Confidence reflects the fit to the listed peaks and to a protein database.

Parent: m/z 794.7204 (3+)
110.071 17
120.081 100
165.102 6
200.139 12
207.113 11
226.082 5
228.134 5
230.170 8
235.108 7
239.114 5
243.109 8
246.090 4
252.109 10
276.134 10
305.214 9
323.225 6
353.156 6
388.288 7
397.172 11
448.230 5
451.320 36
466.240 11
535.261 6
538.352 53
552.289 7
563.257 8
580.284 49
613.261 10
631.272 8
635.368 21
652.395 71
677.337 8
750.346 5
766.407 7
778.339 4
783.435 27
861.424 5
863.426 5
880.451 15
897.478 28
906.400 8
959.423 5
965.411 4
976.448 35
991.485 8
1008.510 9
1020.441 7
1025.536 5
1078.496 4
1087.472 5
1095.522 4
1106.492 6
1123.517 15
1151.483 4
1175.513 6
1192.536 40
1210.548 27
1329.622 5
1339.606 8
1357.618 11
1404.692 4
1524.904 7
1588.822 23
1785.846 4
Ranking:
  NLTHNPPSDFSFQNMNSK[TMTpro] (99%)
PTMs: a TMTpro tag on K18
Calculated monoisotopic mass: 2381.1395 Da
Precursor mass error: -0.0 ppm
Intensity explained: 84%
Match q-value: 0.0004
Species: Rattus norvegicus
Interpreted peaks: 110.071 (imm H), 120.081 (imm F), 200.139 (a2), 207.113 (internal FS-CO), 228.134 (b2), 235.108 (internal FS), 239.114 (internal TH), 243.109 (internal QN), 246.090 (internal NM), 252.109 (internal HN), 276.134 (internal FQ), 305.214 (tag ion), 353.156 (internal THN), 397.172 (internal PPSD), 448.230 (b4-H2O), 451.320 (y1), 466.240 (b4), 538.352 (y2), 552.289 (a5), 563.257 (b5-NH3), 580.284 (b5), 631.272 (internal PPSDFS), 635.368 (y3-NH3), 652.395 (y3), 677.337 (b6), 766.407 (y4-NH3), 783.435 (y4), 861.424 (b8), 880.451 (y5-NH3), 897.478 (y5), 959.423 (b9-NH3), 976.448 (b9), 1008.510 (y6-NH3), 1025.536 (y6), 1095.522 (a10), 1106.492 (b10-NH3), 1123.517 (b10), 1192.536 (b11-H2O), 1210.548 (b11), 1329.622 (a12), 1339.606 (b12-H2O), 1357.618 (b12), 1785.846 (y13-NH3)

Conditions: Sample organism: Rattus norvegicus. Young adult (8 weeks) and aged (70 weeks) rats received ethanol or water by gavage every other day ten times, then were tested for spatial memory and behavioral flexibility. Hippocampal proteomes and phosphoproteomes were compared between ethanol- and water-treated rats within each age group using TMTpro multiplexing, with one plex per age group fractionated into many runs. Sample details: material: hippocampus; time: young adult (8 weeks old at start); tmt mix: ethanol gavage and water gavage rats; fraction: 21. For digestion, trypsin was used. The mass spectrometer used for acquisition was Q Exactive HF.